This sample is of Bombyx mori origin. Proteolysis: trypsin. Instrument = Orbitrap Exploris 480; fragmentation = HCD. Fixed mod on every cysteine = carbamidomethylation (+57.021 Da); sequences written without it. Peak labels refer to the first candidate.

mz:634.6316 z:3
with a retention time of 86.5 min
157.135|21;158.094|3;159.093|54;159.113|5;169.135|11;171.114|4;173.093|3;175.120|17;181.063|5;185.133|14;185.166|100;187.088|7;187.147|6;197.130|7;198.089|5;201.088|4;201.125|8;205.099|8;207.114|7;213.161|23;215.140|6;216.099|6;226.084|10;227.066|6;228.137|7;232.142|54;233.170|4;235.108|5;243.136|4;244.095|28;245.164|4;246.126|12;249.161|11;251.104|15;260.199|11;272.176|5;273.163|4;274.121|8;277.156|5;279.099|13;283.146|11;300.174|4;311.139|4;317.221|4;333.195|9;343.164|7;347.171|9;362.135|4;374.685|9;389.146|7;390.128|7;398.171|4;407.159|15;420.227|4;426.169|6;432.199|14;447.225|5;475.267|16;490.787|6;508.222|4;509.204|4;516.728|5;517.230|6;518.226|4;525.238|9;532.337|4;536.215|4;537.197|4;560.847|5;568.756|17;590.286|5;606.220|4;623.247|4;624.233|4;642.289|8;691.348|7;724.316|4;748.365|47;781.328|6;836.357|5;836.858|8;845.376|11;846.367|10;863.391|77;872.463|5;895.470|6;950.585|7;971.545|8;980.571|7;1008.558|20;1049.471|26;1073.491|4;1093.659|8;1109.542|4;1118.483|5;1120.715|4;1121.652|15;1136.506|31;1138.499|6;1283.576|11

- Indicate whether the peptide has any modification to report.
  Yes, deamidation on N9.

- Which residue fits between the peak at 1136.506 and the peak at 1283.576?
  The match is phenylalanine (F): gap 147.070, residue mass 147.068.

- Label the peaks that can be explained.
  {"a2": 185.17, "y8": 863.39, "y2": 232.14, "imm. W": 159.09, "y7": 748.37, "y10": 1136.51, "int. QD": 244.10, "y9": 1049.47, "b2": 213.16, "y1": 175.12, "y10++": 568.76, "y4": 475.27, "int. DY-CO": 251.10, "int. QDY": 407.16, "y8++": 432.20, "int. DY": 279.10, "int. SW-CO": 246.13, "y11": 1283.58, "int. YF-CO": 283.15, "y8-NH3": 846.37, "y3": 347.17, "y7++": 374.69, "y9++": 525.24, "y11++": 642.29, "int. SW": 274.12, "y14-NH3++": 836.86, "int. FS-CO": 207.11, "int. VQ": 228.14, "int. VQD": 343.16, "y6": 691.35, "int. SWN(+0.98)": 389.15, "int. QD-CO": 216.10, "y9-NH3++ M+1": 517.23, "int. DYF": 426.17, "y9-NH3++": 516.73, "int. FS": 235.11, "y14-H2O++": 836.36, "y10-H2O": 1118.48, "int. FSWN(+0.98)": 536.22, "int. YF": 311.14, "int. YFS": 398.17, "y1-NH3": 158.09}

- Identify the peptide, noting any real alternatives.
  LVQDYFSWN(+0.98)GTDKDGR (prob. 99%)

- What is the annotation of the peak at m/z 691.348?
  That peak, m/z 691.348, is y6: the last 6 residues (TDKDGR), charge 1+.